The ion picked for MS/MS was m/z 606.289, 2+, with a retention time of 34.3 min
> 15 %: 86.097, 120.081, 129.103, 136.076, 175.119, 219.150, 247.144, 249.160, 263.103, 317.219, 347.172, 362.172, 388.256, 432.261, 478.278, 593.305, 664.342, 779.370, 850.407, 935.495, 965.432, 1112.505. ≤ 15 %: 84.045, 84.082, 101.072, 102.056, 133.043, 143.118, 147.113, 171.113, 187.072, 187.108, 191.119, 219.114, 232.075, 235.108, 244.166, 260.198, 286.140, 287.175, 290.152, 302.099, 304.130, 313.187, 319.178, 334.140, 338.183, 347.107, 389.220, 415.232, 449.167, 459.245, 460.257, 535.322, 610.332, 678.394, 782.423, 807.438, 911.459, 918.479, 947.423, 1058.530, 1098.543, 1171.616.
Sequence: VFDADAN[+0.9840]GFVR (very high)
Elemental formula: C54H78N14O18
Monoisotopic mass: 1210.5619 Da
Intensity explained: 56%
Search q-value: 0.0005
Protein match: Polyketide synthase (GPY51_15770, A0A6L9JRD0)
Organism: Photorhabdus laumondii
Order taken from the database: G8-V10
Fragment ions:
- Imm-F, 120.081
- y1, 175.119
- int(DA), 187.072
- a2, 219.150
- int(FD-CO), 235.108
- b2, 247.144
- int(FD), 263.103
- int(DAD), 302.099
- int(FDA), 334.140
- b3, 362.172
- int(FDAD), 449.167
- y4, 478.278
- y5, 593.305
- y6, 664.342
- y7, 779.370
- y8, 850.407
- y9-H2O, 947.423
- y9, 965.432
- y10, 1112.505

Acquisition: The sample was prepared from Photorhabdus laumondii. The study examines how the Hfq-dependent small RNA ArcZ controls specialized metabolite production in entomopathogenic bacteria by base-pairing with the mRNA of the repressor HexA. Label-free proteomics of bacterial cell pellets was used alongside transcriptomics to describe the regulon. The protease here was trypsin. Measurements were performed with Q Exactive as the instrument.